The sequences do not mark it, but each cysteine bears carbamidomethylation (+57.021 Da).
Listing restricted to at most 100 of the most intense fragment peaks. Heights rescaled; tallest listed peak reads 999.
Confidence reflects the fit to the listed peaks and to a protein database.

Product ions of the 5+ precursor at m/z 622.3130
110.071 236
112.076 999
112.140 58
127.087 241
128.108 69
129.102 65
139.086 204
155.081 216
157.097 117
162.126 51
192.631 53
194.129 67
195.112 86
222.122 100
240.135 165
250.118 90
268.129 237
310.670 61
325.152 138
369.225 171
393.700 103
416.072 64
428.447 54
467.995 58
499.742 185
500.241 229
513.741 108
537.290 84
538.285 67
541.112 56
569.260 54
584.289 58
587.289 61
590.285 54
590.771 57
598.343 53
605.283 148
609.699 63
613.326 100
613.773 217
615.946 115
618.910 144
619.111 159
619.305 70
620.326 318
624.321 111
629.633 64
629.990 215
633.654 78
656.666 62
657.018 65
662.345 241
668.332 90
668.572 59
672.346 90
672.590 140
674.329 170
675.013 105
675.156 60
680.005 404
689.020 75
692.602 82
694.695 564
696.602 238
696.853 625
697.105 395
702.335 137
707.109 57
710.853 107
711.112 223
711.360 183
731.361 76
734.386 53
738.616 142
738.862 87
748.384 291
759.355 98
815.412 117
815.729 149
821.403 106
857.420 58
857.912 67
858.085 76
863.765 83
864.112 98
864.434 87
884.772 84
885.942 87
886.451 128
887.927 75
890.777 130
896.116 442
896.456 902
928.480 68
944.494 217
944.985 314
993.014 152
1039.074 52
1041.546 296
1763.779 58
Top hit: (ac)-PQGPPQQGGHPPPPQGRPQGPPQQGGHPRP (0.90)
Modifications: acetylation on the N-terminus; Precursor error: -1.9 ppm; Share of listed intensity explained: 45%; Cleavages seen: 11 of 29; Protein match: Salivary acidic proline-rich phosphoprotein 1/2 (PRH1, P02810); Location: 91-120; Species: Homo sapiens
Matched peaks: a1 (112.076), y26³⁺ 13C (896.456), y20³⁺ (694.695), y26³⁺ (896.116), b20³⁺ (680.005), y6 (620.326), y20²⁺ (1041.546), y7 (748.384), y19³⁺ (662.345), b2 (268.129), imm. H (110.071), y18²⁺ (944.494), y18³⁺ (629.990), y3 (369.225), a2 (240.135), precursor-NH3⁵⁺ 13C (619.111), y19²⁺ (993.014), internal PQQGGH (605.283), precursor-NH3⁵⁺ (618.910), b3 (325.152), b10²⁺ (513.741), b2-H2O (250.118), y13-NH3²⁺ (668.332), y25³⁺ (863.765), y7-NH3 (731.361), y6²⁺ (310.670)

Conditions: Sampled organism(s): Homo sapiens. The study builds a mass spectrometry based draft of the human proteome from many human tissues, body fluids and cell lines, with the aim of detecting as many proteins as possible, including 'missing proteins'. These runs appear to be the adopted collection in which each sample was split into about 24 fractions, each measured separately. Which fragmentation method? HCD.